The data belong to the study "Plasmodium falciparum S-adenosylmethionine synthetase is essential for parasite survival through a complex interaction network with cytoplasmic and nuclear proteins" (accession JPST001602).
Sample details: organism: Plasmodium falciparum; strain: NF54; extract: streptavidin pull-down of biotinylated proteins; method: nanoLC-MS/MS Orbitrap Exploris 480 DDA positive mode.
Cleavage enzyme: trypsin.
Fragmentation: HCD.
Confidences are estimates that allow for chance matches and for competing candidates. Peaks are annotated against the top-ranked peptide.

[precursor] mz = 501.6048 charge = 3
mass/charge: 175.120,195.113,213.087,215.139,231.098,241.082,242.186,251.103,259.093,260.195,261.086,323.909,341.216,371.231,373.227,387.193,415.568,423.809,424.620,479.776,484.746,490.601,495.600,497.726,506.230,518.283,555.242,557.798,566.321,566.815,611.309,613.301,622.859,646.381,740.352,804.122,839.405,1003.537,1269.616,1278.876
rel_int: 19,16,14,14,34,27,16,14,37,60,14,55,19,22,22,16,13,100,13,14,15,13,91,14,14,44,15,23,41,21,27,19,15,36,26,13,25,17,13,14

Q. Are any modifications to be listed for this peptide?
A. Modifications to report: none.

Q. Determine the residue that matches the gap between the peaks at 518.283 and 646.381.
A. Gap: 128.098 | Match: lysine (K) | Residue mass: 128.095

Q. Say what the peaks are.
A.
| m/z | ion |
|---|---|
| 260.195 | y2 +IK |
| 518.283 | y4 +EE |
| 646.381 | y5 +K |
| 373.227 | y6 2+ +V |
| 1003.537 | y8 +EE |
| 566.321 | y9 2+ +K |
| 622.859 | y10 2+ +I |
| 259.093 | b2 +EE |
| 242.186 | y2-H2O |
| 371.231 | y3-H2O |
| 557.798 | y9-NH3 2+ |
| 241.082 | b2-H2O |
| 611.309 | b5-H2O |
| 740.352 | b6-H2O |
| 839.405 | b7-H2O |
| 484.746 | b8-NH3 2+ |
| 613.301 | b10-H2O 2+ |
| 231.098 | a2 |
| 495.600 | precursor-H2O 3+ |

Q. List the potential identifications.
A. EEIKEEVKEEIK (secure, 99%)

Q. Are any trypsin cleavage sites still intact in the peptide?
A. 2: after K4 and K8.

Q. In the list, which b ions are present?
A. b2.